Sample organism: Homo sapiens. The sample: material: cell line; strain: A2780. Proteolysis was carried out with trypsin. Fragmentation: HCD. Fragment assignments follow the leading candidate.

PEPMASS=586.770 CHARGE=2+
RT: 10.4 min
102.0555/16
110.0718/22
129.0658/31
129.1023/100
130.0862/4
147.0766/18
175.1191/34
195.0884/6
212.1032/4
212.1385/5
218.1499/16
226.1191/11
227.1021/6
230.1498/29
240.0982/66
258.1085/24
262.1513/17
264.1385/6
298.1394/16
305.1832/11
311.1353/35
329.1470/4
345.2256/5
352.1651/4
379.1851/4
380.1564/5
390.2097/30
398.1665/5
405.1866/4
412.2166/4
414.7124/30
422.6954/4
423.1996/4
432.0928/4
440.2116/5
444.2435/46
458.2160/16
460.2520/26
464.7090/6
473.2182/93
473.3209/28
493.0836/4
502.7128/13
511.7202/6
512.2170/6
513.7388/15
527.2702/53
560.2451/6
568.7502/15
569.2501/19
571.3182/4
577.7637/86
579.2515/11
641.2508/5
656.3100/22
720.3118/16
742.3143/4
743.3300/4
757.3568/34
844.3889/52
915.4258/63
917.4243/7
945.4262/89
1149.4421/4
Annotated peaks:
y1 +R 175.1191
y2 +S 262.1513
y3 +Q 390.2097
y4 +H 527.2702
y5 +E 656.3100
y6 +T 757.3568
y6²⁺ 379.1851
y7 +S 844.3889
y7²⁺ 422.6954
y8 +A 915.4258
y8²⁺ 458.2160
b2 +EQ 258.1085
b3 +A 329.1470
y9-NH3²⁺ 513.7388
b2-H2O 240.0982
b3-H2O 311.1353
b4-H2O 398.1665
a1 102.0555
prec-H2O²⁺ 577.7637
immonium H 110.0718
y7²⁺+i 423.1996
First choice: EQASTEHQSR, near certain
Mods: none
Formula: C45H73N17O20
Monoisotopic mass: 1171.5218 Da
Share of listed intensity explained: 45%
Cleavages seen: 8 of 9
Observed mass: 1171.525 Da